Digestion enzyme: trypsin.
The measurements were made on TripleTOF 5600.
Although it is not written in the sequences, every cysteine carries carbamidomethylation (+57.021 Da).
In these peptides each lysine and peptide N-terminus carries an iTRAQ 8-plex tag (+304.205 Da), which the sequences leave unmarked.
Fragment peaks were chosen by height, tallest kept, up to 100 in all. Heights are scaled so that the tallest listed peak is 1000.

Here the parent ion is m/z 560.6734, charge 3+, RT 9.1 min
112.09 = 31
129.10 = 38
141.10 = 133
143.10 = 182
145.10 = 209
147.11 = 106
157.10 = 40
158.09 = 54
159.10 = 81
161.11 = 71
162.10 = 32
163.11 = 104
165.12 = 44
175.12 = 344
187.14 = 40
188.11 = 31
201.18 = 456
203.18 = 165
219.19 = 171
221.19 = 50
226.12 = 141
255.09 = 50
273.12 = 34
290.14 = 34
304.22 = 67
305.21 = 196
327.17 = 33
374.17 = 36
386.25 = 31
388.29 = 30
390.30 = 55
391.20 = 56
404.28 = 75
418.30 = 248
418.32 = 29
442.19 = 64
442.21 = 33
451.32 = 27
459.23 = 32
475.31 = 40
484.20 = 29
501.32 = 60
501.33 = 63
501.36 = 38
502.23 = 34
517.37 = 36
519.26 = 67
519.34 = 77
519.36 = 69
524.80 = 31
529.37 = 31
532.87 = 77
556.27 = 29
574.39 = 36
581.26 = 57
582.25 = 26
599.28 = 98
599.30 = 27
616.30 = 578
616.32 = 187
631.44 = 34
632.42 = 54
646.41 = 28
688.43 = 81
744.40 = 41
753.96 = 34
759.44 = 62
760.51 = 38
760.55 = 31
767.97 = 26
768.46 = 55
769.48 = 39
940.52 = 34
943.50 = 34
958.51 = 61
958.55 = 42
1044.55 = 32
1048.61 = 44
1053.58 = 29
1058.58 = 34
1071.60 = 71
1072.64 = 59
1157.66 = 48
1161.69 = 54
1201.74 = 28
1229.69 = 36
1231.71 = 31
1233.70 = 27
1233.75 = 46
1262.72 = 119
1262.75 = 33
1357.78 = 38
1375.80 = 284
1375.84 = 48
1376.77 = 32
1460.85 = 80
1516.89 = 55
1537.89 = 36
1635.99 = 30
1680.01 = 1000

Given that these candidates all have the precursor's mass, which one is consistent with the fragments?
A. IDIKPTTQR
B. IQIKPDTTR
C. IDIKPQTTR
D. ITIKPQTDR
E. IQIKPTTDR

D, which is ITIKPQTDR.

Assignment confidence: 0.99
Peaks accounted for: 175.12 y(1), 290.14 y(2), 519.26 y(4), 616.30 y(5), 1048.61 y(6), 524.80 y(6)++, 1161.69 y(7), 1262.72 y(8), 418.30 b(1), 519.34 b(2), 632.42 b(3), 532.87 b(4)++, 158.09 y(1)-NH3, 273.12 y(2)-NH3, 374.17 y(3)-NH3, 502.23 y(4)-NH3, 599.28 y(5)-NH3, 501.33 b(2)-H2O, 390.30 a(1), 1680.01 parent, 327.17 int. PQT, 442.19 int. PQTD, 112.09 immonium R-NH3, 305.21 whole tag